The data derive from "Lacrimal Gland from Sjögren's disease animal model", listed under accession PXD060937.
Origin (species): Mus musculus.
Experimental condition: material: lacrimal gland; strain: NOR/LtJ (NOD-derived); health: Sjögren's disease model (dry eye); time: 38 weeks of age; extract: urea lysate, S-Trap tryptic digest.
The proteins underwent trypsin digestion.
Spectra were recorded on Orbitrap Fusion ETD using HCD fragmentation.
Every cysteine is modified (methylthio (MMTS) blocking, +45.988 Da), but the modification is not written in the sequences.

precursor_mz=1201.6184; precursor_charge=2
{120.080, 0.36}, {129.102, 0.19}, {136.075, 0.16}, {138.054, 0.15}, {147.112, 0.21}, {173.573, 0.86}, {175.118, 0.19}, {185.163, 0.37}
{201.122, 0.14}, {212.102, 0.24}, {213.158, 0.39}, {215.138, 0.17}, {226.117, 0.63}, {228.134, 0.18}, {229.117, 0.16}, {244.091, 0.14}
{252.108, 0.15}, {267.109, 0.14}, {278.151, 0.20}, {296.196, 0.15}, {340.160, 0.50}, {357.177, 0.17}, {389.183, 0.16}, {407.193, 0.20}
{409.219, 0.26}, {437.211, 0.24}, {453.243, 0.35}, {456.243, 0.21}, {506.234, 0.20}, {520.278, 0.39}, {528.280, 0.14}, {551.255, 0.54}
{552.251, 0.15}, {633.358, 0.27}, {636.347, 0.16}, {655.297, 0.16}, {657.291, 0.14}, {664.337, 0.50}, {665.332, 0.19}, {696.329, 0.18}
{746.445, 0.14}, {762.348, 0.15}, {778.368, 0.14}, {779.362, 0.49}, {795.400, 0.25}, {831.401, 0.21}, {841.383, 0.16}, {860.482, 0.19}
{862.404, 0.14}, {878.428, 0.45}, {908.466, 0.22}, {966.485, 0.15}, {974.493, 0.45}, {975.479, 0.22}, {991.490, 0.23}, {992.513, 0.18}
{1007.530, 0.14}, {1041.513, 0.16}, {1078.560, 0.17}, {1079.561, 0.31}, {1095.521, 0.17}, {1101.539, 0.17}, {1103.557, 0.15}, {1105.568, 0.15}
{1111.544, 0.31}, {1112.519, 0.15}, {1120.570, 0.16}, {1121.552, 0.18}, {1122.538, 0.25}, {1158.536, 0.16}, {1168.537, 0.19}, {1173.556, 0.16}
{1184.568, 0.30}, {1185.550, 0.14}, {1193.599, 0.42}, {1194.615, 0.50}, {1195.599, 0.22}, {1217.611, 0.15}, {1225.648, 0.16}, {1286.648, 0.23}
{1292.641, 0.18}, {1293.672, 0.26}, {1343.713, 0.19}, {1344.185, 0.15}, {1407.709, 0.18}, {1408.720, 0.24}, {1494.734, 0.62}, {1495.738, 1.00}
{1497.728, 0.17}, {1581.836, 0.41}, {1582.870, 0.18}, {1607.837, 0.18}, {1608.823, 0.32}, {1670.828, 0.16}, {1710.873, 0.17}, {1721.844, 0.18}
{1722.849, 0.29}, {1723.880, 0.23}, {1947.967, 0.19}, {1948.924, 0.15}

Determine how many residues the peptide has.
22 residues long.

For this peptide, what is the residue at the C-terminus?
Lysine (K)

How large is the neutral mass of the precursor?
Taking the proton mass 1.00728 off the m/z and then multiplying by 2 gives 2401.222 Da.

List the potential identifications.
VLAGDPQNISDVDAFNLLLEMK (99%)

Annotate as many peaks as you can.
147.11 y1, 278.15 y2, 407.19 y3, 520.28 y4, 633.36 y5, 746.45 y6, 860.48 y7, 1193.60 y10, 1407.71 y12, 1494.73 y13, 1607.84 y14, 1721.84 y15, 1095.52 y20^2, 213.16 b2, 456.24 b5, 795.40 b8, 908.47 b9, 129.10 y1-18, 389.18 y3-18, 664.34 b7-17, 778.37 b8-17, 185.16 a2, 244.09 int. AGD, 340.16 int. PQN, 357.18 int. LAGD, 453.24 int. PQNI, 655.30 int. PQNISD, 120.08 Imm-F, 1408.72 y12 isotope, 1495.74 y13 isotope, 1722.85 y15 isotope

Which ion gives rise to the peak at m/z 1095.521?
Peak m/z 1095.521 -> y20^2: the last 20 residues (AGDPQNISDVDAFNLLLEMK), charge 2+.

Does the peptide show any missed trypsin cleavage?
Zero missed sites.

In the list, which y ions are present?
y1, y2, y3, y4, y5, y6, y7, y10, y12, y13, y14, y15 and y20.

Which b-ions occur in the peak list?
b2, b5, b8 and b9.